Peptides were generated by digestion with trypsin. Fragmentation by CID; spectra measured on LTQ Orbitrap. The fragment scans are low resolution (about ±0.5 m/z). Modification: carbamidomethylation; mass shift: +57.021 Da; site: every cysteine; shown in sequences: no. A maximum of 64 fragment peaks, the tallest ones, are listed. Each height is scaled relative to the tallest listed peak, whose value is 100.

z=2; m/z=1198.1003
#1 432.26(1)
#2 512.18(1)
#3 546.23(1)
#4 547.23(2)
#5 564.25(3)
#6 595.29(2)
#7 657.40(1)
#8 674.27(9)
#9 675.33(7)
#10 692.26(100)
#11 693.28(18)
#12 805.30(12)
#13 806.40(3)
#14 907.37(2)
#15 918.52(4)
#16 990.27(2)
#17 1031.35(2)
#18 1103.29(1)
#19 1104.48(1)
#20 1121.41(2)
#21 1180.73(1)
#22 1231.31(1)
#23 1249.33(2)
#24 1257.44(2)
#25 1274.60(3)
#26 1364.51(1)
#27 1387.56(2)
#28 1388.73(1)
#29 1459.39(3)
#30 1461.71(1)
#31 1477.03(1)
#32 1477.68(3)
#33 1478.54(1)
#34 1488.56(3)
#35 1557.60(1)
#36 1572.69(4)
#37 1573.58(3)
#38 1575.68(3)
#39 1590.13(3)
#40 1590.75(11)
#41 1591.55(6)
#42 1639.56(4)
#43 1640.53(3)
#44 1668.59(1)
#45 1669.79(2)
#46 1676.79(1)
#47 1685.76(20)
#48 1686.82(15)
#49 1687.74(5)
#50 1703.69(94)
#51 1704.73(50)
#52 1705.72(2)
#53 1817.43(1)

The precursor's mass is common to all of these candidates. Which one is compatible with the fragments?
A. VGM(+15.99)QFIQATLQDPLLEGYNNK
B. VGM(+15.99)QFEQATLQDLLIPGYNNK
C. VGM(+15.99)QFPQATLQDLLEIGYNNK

Option B. Ion types: b and y; matched: 6 for A, 18 for B and 5 for C.

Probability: 99%
Assigned peaks:
692.26: y6
1703.69: b15
1704.73: b15 M+1
1685.76: b15-H2O
693.28: y6 M+1
1686.82: b15-H2O M+1
805.30: y7
1590.75: b14
674.27: y6-H2O
1591.55: b14 M+1
1572.69: b14-H2O
918.52: y8
1573.58: b14-H2O M+1
1274.60: y11
1477.68: b13
806.40: y7 M+1
1387.56: y12
907.37: b8
1669.79: y15-H2O
1478.54: b13 M+1
1388.73: y12 M+1
1364.51: b12